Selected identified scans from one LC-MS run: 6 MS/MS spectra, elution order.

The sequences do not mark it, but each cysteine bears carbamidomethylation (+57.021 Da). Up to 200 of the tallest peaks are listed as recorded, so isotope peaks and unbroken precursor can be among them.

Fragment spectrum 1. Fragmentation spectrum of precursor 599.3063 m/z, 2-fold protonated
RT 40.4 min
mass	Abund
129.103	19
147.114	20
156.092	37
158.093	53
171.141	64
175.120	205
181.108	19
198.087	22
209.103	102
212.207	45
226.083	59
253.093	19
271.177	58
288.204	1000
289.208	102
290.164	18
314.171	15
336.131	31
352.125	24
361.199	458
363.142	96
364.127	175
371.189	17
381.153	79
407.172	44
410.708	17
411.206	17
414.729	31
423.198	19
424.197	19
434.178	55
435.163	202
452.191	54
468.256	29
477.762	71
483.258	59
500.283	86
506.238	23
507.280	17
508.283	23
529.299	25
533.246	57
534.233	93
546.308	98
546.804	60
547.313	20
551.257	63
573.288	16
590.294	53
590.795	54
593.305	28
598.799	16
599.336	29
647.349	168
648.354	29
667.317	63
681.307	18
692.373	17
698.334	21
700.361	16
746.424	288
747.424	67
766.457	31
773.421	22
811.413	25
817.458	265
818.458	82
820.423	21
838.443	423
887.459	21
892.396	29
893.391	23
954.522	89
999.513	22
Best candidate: QDHAVFPDIR
Conf.: 99%
Other candidates: none
Elemental formula: C53H80N16O16; Monoisotopic mass: 1196.5938 Da; Explained intensity: 67%; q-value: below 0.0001; Observed mass: 1196.598 Da
Fragment ions: 158.093 y1-NH3; 175.120 y1; 181.108 internal HA-CO; 209.103 internal HA; 226.083 b2-H2O; 253.093 internal DH; 271.177 y2-NH3; 288.204 y2; 289.208 y2 isotope; 363.142 b3-H2O; 364.127 b3-NH3; 381.153 b3; 423.198 internal DHAV; 424.197 a4; 434.178 b4-H2O; 435.163 b4-NH3; 452.191 b4; 477.762 y8^2; 483.258 y4-NH3; 500.283 y4; 533.246 b5-H2O; 534.233 b5-NH3; 551.257 b5; 590.294 precursor-H2O^2; 590.795 precursor-NH3^2; 647.349 y5; 648.354 y5 isotope; 681.307 b6-NH3; 698.334 b6; 746.424 y6; 747.424 y6 isotope; 817.458 y7; 818.458 y7 isotope; 892.396 b8-H2O; 954.522 y8

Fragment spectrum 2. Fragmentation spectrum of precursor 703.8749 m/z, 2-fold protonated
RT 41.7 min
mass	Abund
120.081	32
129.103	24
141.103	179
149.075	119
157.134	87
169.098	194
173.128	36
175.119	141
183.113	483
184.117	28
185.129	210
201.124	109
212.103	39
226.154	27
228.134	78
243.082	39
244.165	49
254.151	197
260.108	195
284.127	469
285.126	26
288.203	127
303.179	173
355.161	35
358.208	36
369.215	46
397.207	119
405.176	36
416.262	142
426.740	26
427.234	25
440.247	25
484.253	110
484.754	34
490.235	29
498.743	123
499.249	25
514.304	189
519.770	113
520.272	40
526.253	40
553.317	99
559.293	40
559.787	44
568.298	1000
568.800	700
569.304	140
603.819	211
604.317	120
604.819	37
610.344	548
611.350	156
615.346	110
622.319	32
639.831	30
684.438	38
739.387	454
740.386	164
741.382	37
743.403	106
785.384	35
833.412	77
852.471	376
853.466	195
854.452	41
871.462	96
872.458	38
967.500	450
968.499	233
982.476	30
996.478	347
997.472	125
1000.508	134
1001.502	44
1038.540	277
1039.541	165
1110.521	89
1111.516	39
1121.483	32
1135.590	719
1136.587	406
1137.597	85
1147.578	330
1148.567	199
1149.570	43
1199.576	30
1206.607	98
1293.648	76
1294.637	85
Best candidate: LSAPADLEGHLGAR
Conf.: 99%
Other candidates: none
Elemental formula: C60H99N19O20; Monoisotopic mass: 1405.7314 Da; Explained intensity: 70%; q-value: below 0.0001; Observed mass: 1405.735 Da
Fragment ions: 141.103 internal AP-CO; 169.098 internal AP; 173.128 a2; 175.119 y1; 183.113 b2-H2O; 184.117 b2-H2O isotope; 201.124 b2; 244.165 a3; 254.151 b3-H2O; 284.127 internal PAD; 303.179 y3; 355.161 internal APAD; 369.215 b4; 397.207 internal PADL; 416.262 y4; 426.740 y8^2; 440.247 b5; 484.253 y9^2; 484.754 y9^2 isotope; 519.770 y10^2; 520.272 y10^2 isotope; 526.253 internal PADLE; 553.317 y5; 559.293 y11-H2O^2; 559.787 y11-NH3^2; 568.298 y11^2; 568.800 y11^2 isotope; 569.304 y11^2 2nd isotope; 603.819 y12^2; 604.317 y12^2 isotope; 604.819 y12^2 2nd isotope; 610.344 y6; 611.350 y6 isotope; 739.387 y7; 740.386 y7 isotope; 852.471 y8; 967.500 y9; 968.499 y9 isotope; 1038.540 y10; 1039.541 y10 isotope; 1135.590 y11; 1136.587 y11 isotope; 1137.597 y11 2nd isotope; 1293.648 y13

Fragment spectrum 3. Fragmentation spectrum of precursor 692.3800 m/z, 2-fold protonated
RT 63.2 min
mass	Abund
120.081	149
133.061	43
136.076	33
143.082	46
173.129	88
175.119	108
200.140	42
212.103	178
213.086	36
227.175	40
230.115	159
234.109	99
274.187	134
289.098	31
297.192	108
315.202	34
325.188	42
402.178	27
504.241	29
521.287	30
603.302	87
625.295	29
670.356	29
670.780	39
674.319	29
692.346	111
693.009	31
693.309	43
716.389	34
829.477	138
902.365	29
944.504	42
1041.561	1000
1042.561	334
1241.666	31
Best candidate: AASIPDLLVEAER
Conf.: 99%
Other candidates: none
Elemental formula: C60H102N16O21; Monoisotopic mass: 1382.7405 Da; Explained intensity: 67%; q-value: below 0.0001; Observed mass: 1382.745 Da
Fragment ions: 143.082 b2; 175.119 y1; 212.103 b3-H2O; 213.086 internal PD; 227.175 internal LL; 230.115 b3; 325.188 b4-H2O; 504.241 y4; 521.287 y9^2; 603.302 y5; 716.389 y6; 829.477 y7; 944.504 y8; 1041.561 y9; 1042.561 y9 isotope; 1241.666 y11

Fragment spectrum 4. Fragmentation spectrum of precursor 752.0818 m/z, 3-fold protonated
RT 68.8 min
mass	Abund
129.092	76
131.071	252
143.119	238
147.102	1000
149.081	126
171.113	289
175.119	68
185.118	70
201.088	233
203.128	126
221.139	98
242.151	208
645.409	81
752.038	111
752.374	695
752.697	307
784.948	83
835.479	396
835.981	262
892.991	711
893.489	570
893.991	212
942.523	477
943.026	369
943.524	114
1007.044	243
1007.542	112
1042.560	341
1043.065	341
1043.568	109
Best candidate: GIAEVDTATRPVQAAEMLLIR
Conf.: 90%
Other candidates: none
Elemental formula: C97H168N28O31S; Monoisotopic mass: 2253.2151 Da; Explained intensity: 66%; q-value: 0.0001; Observed mass: 2253.224 Da
Fragment ions: 143.119 a2; 171.113 b2; 175.119 y1; 201.088 internal AE; 242.151 b3; 645.409 y5; 784.948 y14^2; 835.479 y15^2; 835.981 y15^2 isotope; 892.991 y16^2; 893.489 y16^2 isotope; 893.991 y16^2 2nd isotope; 942.523 y17^2; 943.026 y17^2 isotope; 943.524 y17^2 2nd isotope; 1007.044 y18^2; 1007.542 y18^2 isotope; 1042.560 y19^2; 1043.065 y19^2 isotope; 1043.568 y19^2 2nd isotope

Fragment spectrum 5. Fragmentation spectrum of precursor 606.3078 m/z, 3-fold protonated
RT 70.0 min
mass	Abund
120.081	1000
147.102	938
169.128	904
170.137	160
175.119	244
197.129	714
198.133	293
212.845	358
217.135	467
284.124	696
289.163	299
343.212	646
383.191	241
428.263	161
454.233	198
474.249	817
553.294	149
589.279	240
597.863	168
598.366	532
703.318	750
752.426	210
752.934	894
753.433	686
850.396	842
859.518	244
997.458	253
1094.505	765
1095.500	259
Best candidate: LGVPADVAPFFNDMPAR
Conf.: 99%
Other candidates: none
Elemental formula: C83H125N21O23S; Monoisotopic mass: 1815.8978 Da; Explained intensity: 55%; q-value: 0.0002; Observed mass: 1815.902 Da
Fragment ions: 120.081 immonium F; 175.119 y1; 197.129 internal VP; 284.124 internal PAD; 343.212 y3; 383.191 internal VPAD; 454.233 internal PADVA; 474.249 y4; 553.294 b6; 589.279 y5; 703.318 y6; 850.396 y7; 997.458 y8; 1094.505 y9; 1095.500 y9 isotope

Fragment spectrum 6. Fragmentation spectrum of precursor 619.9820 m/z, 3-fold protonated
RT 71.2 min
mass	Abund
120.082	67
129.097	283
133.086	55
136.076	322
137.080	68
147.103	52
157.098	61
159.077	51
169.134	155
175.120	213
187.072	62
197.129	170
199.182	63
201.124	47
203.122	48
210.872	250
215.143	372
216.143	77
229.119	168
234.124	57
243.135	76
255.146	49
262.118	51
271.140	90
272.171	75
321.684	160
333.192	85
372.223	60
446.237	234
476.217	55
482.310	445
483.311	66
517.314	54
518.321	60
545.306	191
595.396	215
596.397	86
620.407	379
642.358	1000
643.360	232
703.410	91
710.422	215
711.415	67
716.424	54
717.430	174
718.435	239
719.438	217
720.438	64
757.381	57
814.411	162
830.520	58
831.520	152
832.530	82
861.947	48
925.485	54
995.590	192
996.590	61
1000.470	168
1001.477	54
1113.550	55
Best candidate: GVNFVDLIDAGDPVEAAR
Conf.: 99%
Other candidates: none
Elemental formula: C81H128N22O28; Monoisotopic mass: 1856.9268 Da; Explained intensity: 33%; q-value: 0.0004; Observed mass: 1856.924 Da
Fragment ions: 120.082 immonium F; 157.098 b2; 175.120 y1; 271.140 b3; 321.684 y6^2; 446.237 y4; 476.217 internal NFVD; 545.306 y5; 642.358 y6; 643.360 y6 isotope; 757.381 y7; 814.411 y8; 1000.470 y10; 1001.477 y10 isotope; 1113.550 y11

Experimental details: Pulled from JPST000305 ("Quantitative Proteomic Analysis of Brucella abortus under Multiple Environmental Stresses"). The sample was obtained from Brucella abortus. Brucella abortus was exposed for 3 h to seven single stresses (serum, nutrient starvation, acid/heat/salt/osmotic, peroxide/nitric oxide, oxygen deficiency, iron limitation, polymyxin B) and a combined multi-stress, then compared with a control grown in tryptic soy broth. Label-free proteomics quantified the proteome changes, with two biological and two technical replicates per condition. Cells were washed, sonicated in lysis buffer, then proteins were reduced, alkylated and trypsin-digested in solution. Nano-LC C18, 195 min gradient, Q Exactive HF, data-dependent top-15 HCD, label-free quantification with Proteome Discoverer/SEQUEST. The sample: strain: 104-M; material: cells. The digestion used trypsin.